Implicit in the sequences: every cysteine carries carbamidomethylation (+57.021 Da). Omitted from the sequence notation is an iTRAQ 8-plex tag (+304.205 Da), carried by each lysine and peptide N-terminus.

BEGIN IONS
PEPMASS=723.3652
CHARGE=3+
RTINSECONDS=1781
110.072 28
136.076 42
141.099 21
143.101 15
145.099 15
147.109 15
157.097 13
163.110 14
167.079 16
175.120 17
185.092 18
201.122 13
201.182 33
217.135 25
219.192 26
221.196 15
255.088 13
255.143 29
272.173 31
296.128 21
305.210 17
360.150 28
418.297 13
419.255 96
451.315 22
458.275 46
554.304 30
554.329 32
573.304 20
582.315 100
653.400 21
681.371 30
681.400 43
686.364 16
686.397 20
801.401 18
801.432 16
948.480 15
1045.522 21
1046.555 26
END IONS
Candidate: NYVPSEEPFDIN[Deamidated]SVPR (0.99)
Modified residues: deamidation on N12 | Precursor error: -0.1 ppm | Share of listed intensity explained: 53% | Cleavages seen: 10 of 15 | Measured neutral mass: 2167.074 Da | Stretches of unproven order: P4-E7, D10-I11, S13-V14
Annotated peaks: 582.32 is b2 | 419.26 is b1 | 458.28 is y4 | 681.40 is b3 | 136.08 is imm(Y) | 554.33 is a2 | 272.17 is y2 | 255.14 is y2-NH3 | 1045.52 is y9 | 653.40 is a3 | 573.30 is y5 | 185.09 is internal PS | 801.40 is y7 | 175.12 is y1 | 948.48 is y8 | 157.10 is internal PS-CO

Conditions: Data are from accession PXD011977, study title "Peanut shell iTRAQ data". Origin (species): Arachis hypogaea. Sample conditions: run type: fraction series; material: shell; extract: high-pH reversed-phase peptide fraction; itraq channels: mixed treatment conditions. The protease here was trypsin. Measured on TripleTOF 5600.